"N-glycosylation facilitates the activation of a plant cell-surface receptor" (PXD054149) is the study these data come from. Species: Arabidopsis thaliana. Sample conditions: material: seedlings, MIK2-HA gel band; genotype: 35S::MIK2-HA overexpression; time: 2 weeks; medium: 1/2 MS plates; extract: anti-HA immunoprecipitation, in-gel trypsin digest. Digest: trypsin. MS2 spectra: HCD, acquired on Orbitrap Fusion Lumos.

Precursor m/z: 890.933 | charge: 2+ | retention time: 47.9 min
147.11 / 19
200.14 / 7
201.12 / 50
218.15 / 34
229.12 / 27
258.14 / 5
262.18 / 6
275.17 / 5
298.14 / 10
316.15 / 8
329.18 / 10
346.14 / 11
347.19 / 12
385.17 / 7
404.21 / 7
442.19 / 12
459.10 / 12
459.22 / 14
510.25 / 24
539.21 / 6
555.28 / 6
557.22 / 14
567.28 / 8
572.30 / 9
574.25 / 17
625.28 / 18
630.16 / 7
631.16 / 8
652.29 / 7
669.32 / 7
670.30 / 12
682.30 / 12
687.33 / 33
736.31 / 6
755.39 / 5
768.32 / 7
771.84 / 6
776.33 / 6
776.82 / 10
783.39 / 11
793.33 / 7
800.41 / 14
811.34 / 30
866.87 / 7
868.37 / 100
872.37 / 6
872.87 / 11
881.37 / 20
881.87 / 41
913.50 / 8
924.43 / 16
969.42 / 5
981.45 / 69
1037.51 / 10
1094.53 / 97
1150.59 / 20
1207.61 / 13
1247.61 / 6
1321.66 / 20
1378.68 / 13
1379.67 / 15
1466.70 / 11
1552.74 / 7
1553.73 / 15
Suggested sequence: DISSGNILLGE[+57.0215]DYEAK - low, 40%; alternatively DISSGNILLGED[+57.0215]YEAK - very low, 30%
Assigned peaks, assuming the first:
147.11: y1
200.14: y2-H2O
201.12: a2
218.15: y2
229.12: b2
298.14: b3-H2O
316.15: b3
329.18: y3-H2O
346.14: internal-SSGN
347.19: y3
385.17: b4-H2O
442.19: b5-H2O
510.25: y4
557.22: b6-NH3
574.25: b6
625.28: y5
669.32: b7-H2O
670.30: b7-NH3
687.33: b7
783.39: b8-NH3
793.33: y6-H2O
800.41: b8
811.34: y6
868.37: y7
913.50: b9
981.45: y8
1094.53: y9
1207.61: y10
1321.66: y11
1378.68: y12
1379.67: y12 iso1
1552.74: y14